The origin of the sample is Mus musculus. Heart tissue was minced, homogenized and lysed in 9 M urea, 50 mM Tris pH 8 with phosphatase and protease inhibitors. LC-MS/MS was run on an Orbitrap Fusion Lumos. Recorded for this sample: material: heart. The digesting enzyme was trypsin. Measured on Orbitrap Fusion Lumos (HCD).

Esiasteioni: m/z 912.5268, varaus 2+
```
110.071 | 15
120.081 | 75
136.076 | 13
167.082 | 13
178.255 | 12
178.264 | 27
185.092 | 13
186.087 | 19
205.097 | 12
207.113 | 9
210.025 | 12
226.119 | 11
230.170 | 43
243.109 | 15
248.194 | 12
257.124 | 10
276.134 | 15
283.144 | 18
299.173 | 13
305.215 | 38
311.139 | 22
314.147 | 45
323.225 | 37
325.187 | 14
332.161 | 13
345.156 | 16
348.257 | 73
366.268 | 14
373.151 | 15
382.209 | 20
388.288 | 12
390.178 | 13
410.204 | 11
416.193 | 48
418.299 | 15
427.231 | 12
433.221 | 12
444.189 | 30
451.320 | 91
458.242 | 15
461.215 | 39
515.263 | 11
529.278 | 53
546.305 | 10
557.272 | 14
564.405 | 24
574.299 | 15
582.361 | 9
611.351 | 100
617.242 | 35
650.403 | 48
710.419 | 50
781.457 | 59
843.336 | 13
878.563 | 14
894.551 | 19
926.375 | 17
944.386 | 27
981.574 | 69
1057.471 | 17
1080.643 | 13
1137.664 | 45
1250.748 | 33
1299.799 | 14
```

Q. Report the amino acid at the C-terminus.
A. Lysine (K).

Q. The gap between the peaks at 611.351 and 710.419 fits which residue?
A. Peak-to-peak difference 99.068; matches valine (V), residue mass 99.068.

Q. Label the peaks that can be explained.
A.
451.320 → y(1) +K(tmtpro)
611.351 → y(2) +C(cam)
710.419 → y(3) +V
781.457 → y(4) +A
981.574 → y(6) +SL
1080.643 → y(7) +V
1137.664 → y(8) +G
1250.748 → y(9) +L
205.097 → b(2) +FG
276.134 → b(3) +A
390.178 → b(4) +N
461.215 → b(5) +A
574.299 → b(6) +I
373.151 → b(4)-NH3
444.189 → b(5)-NH3
557.272 → b(6)-NH3
433.221 → a(5)
546.305 → a(6)
186.087 → int AN
243.109 → int GAN
257.124 → int ANA
299.173 → int NAI
314.147 → int GANA
120.081 → F immonium
305.215 → whole tag

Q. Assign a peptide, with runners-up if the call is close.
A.
#1 FGANAILGVSLAVC(cam)K(tmtpro)	99%

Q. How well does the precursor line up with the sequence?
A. Error in ppm: +5.0 (calculated m/z 912.5223).

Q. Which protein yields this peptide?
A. Gamma-enolase (Eno2, P17183), residues 106 to 120 (shared; other genes: 3).

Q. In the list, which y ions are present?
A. y1, y2, y3, y4, y6, y7, y8 and y9.